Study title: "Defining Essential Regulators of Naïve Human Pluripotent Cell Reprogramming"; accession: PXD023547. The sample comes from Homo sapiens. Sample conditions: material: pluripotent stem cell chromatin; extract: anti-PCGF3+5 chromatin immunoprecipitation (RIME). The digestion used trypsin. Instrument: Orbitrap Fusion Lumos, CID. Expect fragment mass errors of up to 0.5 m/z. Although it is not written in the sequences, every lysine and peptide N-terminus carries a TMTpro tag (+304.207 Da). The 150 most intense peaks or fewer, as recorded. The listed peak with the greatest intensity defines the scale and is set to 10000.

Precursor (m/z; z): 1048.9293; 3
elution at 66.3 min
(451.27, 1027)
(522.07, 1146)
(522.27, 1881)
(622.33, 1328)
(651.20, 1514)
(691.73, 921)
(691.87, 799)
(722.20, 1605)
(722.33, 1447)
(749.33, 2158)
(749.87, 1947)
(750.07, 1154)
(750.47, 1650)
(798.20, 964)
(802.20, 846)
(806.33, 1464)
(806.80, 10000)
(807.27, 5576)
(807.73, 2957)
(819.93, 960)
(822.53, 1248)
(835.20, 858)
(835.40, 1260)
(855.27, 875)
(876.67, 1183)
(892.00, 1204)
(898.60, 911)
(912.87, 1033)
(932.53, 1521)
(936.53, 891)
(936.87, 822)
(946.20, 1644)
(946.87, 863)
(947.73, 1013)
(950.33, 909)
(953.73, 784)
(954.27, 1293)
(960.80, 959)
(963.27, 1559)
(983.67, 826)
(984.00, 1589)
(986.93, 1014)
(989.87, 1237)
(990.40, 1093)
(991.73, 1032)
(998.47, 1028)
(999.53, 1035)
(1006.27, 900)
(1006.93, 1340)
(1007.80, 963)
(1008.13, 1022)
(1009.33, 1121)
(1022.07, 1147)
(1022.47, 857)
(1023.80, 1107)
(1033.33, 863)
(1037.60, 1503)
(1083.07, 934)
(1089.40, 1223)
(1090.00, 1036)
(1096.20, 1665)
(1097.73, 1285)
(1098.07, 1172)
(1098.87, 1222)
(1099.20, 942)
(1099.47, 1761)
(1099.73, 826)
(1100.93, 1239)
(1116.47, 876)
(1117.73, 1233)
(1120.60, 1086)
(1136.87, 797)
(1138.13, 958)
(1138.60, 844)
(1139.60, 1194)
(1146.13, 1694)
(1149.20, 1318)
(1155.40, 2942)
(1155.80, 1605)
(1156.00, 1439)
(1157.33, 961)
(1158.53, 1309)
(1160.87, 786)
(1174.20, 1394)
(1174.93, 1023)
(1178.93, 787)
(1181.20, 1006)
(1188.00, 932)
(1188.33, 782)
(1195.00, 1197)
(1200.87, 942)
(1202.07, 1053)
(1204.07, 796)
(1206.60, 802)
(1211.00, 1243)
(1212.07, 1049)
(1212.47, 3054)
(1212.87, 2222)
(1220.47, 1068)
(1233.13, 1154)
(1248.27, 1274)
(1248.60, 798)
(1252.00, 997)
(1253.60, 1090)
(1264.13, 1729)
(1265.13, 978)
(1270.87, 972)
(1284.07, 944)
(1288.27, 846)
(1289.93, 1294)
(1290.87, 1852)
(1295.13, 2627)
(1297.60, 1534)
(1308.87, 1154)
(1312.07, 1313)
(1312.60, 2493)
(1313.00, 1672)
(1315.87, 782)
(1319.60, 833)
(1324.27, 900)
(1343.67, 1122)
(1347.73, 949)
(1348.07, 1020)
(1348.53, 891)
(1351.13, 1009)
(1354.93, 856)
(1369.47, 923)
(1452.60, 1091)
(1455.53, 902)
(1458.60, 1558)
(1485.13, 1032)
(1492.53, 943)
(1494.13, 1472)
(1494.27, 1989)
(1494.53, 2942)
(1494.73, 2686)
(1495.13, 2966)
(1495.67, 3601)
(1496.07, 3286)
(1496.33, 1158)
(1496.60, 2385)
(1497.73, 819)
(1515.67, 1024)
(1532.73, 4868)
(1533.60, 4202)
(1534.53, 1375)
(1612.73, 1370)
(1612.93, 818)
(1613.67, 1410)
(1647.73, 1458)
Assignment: GFIQSLKDDPSQSANLLAEAK - 0.99
PTMs: only the fixed ones
Molecular formula: C121[13C]21H233N29[15N]6O43
Theoretical neutral mass: 3143.7648 Da
Precursor error: +0.4 ppm
Bond coverage: 9 of 20
Protein: Immunoglobulin G-binding protein A (spa, P38507)
Precursor neutral mass: 3143.766 Da
Order not shown by the fragments: G1-I3, Q4-L6, P10-Q12, S13-L16, A18-E19
Identified fragments: 451.27 y(1); 522.27 y(2); 722.33 y(4); 835.40 y(5); 1532.73 y(12); 1098.07 y(15)^2; 622.33 b(3); 691.87 b(7)^2; 1612.93 b(9); 806.80 b(9)^2; 963.27 b(12)^2; 1155.80 b(16)^2; 1212.47 b(17)^2; 1347.73 b(20)^2; 1533.60 y(12) iso1